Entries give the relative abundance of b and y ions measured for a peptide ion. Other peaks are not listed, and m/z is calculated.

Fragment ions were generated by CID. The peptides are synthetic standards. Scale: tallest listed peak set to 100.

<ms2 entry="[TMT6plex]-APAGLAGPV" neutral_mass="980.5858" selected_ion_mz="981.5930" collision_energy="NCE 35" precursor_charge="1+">
<mz_values>301.207 343.198 398.260 456.282 469.297 513.303 526.319 639.403 681.393 710.440 767.461 864.514</mz_values>
<intensity_values>8 1 2 1 9 2 21 60 77 97 100 5</intensity_values>
<assignment>"b1" "y4" "b2" "y5" "b3" "y6" "b4" "b5" "y8" "b6" "b7" "b8"</assignment>
</ms2>

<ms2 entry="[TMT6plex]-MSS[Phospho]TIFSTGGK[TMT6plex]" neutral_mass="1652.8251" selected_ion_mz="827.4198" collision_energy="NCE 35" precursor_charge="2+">
<mz_values>339.703 361.211 376.276 413.237 433.297 448.243 469.779 490.319 591.366 603.802 615.241 647.318 678.398 716.289 829.373 938.551 976.441 1039.599 1063.473 1164.521 1206.597 1221.542 1278.564 1293.629</mz_values>
<intensity_values>1 34 36 6 17 32 2 49 48 5 5 10 80 4 2 44 41 100 4 5 9 4 9 9</intensity_values>
<assignment>"y5++" "b1" "y1" "y6++" "y2" "b2" "y7++" "y3" "y4" "y9++" "b3" "y10++" "y5" "b4" "b5" "y7" "b6" "y8" "b7" "b8" "y9" "b9" "b10" "y10"</assignment>
</ms2>

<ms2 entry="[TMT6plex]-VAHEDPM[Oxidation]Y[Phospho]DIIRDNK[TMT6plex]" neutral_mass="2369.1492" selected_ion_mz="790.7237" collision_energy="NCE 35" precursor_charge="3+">
<mz_values>329.239 376.276 381.227 391.206 400.276 437.769 490.319 494.311 513.250 537.335 551.825 605.346 634.765 666.377 673.339 692.278 746.857 748.820 761.447 781.404 795.383 852.897 874.531 878.457 883.413 917.418 940.926 985.948 987.615 997.948 1021.466 1025.492 1102.642 1383.549</mz_values>
<intensity_values>10 11 2 1 10 3 25 37 1 8 4 9 2 15 5 7 29 19 6 100 8 15 3 2 3 2 13 3 4 2 11 4 2 4</intensity_values>
<assignment>"b1" "y1" "y4++" "b5++" "b2" "y5++" "y2" "y6++" "b7++" "b3" "y7++" "y3" "b8++" "b4" "y8++" "b9++" "y9++" "b10++" "y4" "b5" "y10++" "y11++" "y5" "b6" "b12++" "y12++" "b13++" "y13++" "y6" "b14++" "y14++" "b7" "y7" "b9"</assignment>
</ms2>

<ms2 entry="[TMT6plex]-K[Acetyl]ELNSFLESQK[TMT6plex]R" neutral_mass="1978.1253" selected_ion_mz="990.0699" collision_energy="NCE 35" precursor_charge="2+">
<mz_values>400.276 529.318 532.377 552.319 612.351 642.402 660.435 669.372 724.385 725.914 747.467 756.445 790.436 843.477 876.510 903.014 1103.630 1136.662 1223.695 1232.672 1319.704 1337.737 1447.763 1450.822 1579.864 1805.021</mz_values>
<intensity_values>33 55 10 1 2 26 13 5 1 30 100 44 12 29 28 37 27 23 28 60 8 33 5 28 24 23</intensity_values>
<assignment>"b1" "b2" "y2" "b7++" "y8++" "b3" "y3" "y9++" "b10++" "y10++" "y4" "b4" "y11++" "b5" "y5" "b11++" "b7" "y7" "y8" "b8" "b9" "y9" "b10" "y10" "y11" "b11"</assignment>
</ms2>

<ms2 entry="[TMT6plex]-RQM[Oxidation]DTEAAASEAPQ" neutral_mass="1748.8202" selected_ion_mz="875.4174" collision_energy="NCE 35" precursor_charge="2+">
<mz_values>315.166 574.782 602.278 610.301 653.817 718.338 744.352 753.856 776.392 802.383 1006.482 1077.520 1148.557 1219.594 1435.668 1506.706</mz_values>
<intensity_values>3 6 3 9 9 30 6 100 21 12 6 6 9 9 9 33</intensity_values>
<assignment>"y3" "b8++" "y6" "b9++" "b10++" "b11++" "y8" "b12++" "b4" "b13++" "b6" "b7" "b8" "b9" "b11" "b12"</assignment>
</ms2>

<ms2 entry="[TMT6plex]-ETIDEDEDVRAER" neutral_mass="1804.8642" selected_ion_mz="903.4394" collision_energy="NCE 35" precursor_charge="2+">
<mz_values>304.162 359.213 375.199 437.723 460.260 531.300 559.757 573.345 630.368 688.371 716.344 724.337 745.395 751.862 816.384 817.414 874.438 932.441 989.465 1061.484 1118.507 1176.511 1233.534 1275.579 1346.618 1431.680 1447.666 1502.717 1631.760</mz_values>
<intensity_values>1 6 1 1 6 6 2 9 68 99 1 12 14 1 31 22 59 83 11 16 52 100 4 3 2 4 4 2 27</intensity_values>
<assignment>"y2" "b1" "y3" "y7++" "b2" "y4" "y9++" "b3" "y5" "b4" "b10++" "y12++" "y6" "b11++" "b12++" "b5" "y7" "b6" "y8" "b7" "y9" "b8" "y10" "b9" "y11" "b10" "y12" "b11" "b12"</assignment>
</ms2>

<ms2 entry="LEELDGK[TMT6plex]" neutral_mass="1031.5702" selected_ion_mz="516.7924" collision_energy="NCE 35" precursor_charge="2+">
<mz_values>243.134 372.177 376.276 395.729 433.297 460.250 485.261 548.324 600.288 657.309 661.408 790.451</mz_values>
<intensity_values>30 34 44 24 56 5 65 100 38 18 34 33</intensity_values>
<assignment>"b2" "b3" "y1" "y5++" "y2" "y6++" "b4" "y3" "b5" "b6" "y4" "y5"</assignment>
</ms2>

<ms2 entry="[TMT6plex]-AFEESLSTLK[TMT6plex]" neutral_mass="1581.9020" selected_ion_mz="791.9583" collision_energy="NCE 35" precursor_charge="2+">
<mz_values>301.207 376.276 448.276 489.360 577.318 590.407 641.858 677.440 706.361 793.393 877.556 906.477 993.509 1006.598 1094.557 1135.641 1207.641 1282.709</mz_values>
<intensity_values>36 74 33 40 78 47 1 100 94 3 77 48 30 61 18 42 17 52</intensity_values>
<assignment>"b1" "y1" "b2" "y2" "b3" "y3" "y9++" "y4" "b4" "b5" "y6" "b6" "b7" "y7" "b8" "y8" "b9" "y9"</assignment>
</ms2>

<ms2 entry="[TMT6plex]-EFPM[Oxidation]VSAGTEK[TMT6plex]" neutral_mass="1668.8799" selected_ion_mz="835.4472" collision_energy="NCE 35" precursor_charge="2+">
<mz_values>359.213 376.276 506.281 656.344 663.387 734.425 750.369 849.438 1007.507 1164.613 1165.576 1294.619 1311.682</mz_values>
<intensity_values>50 38 100 25 25 12 12 12 12 88 62 12 25</intensity_values>
<assignment>"b1" "y1" "b2" "y10++" "y4" "y5" "b4" "b5" "b7" "y9" "b9" "b10" "y10"</assignment>
</ms2>